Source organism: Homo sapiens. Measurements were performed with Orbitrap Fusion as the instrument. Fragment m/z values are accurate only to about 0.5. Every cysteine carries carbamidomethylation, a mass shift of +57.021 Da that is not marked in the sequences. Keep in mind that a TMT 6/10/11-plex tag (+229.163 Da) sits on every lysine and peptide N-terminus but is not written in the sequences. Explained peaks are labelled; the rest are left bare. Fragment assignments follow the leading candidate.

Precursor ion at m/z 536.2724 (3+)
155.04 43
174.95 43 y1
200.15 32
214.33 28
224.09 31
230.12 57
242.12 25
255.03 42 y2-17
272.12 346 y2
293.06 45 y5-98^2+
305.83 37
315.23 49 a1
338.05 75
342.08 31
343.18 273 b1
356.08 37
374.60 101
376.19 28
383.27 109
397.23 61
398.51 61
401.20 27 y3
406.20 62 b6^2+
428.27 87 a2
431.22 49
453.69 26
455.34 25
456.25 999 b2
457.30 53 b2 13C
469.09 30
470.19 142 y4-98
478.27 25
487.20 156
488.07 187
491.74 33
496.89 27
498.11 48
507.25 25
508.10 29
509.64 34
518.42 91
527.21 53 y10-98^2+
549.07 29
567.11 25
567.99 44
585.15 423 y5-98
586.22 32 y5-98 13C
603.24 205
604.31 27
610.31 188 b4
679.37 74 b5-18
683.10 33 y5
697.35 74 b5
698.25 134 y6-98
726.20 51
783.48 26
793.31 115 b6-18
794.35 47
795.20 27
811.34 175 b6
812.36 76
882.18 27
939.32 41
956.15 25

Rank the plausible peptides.
LIPGSNLDS(+79.97)EPR
Posterior probability: 0.95

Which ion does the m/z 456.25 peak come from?
The m/z 456.25 peak is b2, meaning the first 2 residues (LI), charge 1+.

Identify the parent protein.
Protein GOLM2 (GOLM2, Q6P4E1), residues 324 to 335.